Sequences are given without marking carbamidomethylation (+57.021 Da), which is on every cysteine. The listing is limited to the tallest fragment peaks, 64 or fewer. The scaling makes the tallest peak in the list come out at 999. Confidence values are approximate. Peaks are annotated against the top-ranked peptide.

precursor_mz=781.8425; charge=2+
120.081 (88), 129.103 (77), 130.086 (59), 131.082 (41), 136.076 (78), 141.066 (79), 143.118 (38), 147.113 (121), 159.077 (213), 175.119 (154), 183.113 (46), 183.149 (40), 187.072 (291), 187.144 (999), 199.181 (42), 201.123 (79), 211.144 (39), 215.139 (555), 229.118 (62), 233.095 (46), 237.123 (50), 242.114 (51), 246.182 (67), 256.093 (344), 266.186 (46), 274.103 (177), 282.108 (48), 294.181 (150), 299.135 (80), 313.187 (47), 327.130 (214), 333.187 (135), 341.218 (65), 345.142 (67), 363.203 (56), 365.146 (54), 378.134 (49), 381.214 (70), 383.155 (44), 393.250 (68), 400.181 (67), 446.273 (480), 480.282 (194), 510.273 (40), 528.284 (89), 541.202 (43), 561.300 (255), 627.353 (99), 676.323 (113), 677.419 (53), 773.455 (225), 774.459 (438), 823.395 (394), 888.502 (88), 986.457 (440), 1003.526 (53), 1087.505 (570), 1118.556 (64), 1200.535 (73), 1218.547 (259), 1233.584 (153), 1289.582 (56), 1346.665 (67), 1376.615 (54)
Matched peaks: 175.119: y1, 333.187: y3, 446.273: y4, 561.300: y5, 676.323: y6, 823.395: y7, 986.457: y8, 1087.505: y9, 1218.547: y10, 1289.582: y11, 1376.615: y12, 187.072: b2, 274.103: b3, 345.142: b4, 1200.535: y10-H2O, 256.093: b3-H2O, 327.130: b4-H2O, 159.077: a2, 201.123: int DI-CO, 229.118: int DI, 233.095: int MT, 120.081: immonium F, 136.076: immonium Y
Top hit: GESAMTYFDDIGTR, 0.99
Elemental formula: C66H99N17O25S; Explained intensity: 49%; Backbone bonds with an ion: 11 of 13; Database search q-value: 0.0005; Residues whose order the peaks leave open: G1-E2, G12-T13

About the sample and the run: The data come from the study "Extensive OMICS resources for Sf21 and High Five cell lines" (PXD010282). The study covers Spodoptera frugiperda and Trichoplusia ni. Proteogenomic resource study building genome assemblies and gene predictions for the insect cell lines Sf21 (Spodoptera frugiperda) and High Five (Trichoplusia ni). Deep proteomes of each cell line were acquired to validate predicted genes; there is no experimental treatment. Conditions of this sample: strain: Sf21; material: cells; extract: tryptic peptides, high pH reversed-phase prefractionated; method: MaxQuant Andromeda peak list, HCD FTMS. The protein sample was treated with trypsin for digestion. Multiply charged fragments may be listed at their singly charged m/z, since the data were charge-deconvoluted.